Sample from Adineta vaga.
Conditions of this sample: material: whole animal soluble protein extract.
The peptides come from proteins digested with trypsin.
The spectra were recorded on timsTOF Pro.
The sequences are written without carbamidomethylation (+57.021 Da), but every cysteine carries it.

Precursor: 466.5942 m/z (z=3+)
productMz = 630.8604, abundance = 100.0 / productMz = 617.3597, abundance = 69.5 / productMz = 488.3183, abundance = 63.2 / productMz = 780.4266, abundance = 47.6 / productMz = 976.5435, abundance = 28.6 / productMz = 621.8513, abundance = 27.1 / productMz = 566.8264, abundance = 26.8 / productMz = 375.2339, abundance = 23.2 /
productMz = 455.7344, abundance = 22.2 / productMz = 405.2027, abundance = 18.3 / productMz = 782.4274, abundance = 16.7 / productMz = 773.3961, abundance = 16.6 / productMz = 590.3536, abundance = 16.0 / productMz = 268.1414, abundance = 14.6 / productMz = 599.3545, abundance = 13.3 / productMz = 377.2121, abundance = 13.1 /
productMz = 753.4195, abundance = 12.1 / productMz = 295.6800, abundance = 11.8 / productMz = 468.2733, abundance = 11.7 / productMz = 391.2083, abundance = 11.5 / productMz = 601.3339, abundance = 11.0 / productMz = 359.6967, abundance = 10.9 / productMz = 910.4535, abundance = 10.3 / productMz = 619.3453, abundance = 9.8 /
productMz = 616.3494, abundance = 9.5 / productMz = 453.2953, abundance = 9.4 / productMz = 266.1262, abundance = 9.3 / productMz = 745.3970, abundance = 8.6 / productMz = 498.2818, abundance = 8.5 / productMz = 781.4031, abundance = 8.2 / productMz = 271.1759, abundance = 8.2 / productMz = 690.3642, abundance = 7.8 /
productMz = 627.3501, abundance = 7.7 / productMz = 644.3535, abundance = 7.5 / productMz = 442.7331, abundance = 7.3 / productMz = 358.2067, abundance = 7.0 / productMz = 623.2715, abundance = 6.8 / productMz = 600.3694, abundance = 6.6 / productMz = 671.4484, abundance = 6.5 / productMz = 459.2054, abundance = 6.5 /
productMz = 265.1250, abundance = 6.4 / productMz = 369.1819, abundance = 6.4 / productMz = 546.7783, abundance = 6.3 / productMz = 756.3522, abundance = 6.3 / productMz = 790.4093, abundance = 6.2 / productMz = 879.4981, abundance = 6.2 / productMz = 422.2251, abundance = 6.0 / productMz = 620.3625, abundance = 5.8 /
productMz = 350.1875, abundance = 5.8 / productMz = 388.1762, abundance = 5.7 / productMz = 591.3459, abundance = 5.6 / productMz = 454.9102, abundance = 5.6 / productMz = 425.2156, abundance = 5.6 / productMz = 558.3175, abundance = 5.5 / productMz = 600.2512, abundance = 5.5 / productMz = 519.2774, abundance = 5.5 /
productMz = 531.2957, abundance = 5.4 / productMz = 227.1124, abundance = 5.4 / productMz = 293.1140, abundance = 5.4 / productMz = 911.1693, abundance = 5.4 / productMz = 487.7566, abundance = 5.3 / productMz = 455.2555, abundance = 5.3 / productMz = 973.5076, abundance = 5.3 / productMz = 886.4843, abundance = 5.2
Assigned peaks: 266.1262 b2; 271.1759 y2-NH3; 293.1140 YE internal; 358.2067 y3-NH3; 375.2339 y3; 391.2083 b6^2; 405.2027 b3-NH3; 422.2251 b3; 455.7344 b7^2; 488.3183 y4; 519.2774 b4; 546.7783 b9-H2O^2; 558.3175 y9-NH3^2; 566.8264 y9^2; 599.3545 y5-H2O; 617.3597 y5; 621.8513 y10-H2O^2; 630.8604 y10^2; 753.4195 a6; 780.4266 y6; 781.4031 b6; 879.4981 y7; 910.4535 b7; 976.5435 y8
First choice: HQRPVYELSLR
Est. probability: 99%
Modified residues: none | Monoisotopic mass: 1396.7575 Da | Intensity explained: 62% | Bond coverage: 8 of 10 | Residues the ladder does not order: S9-R11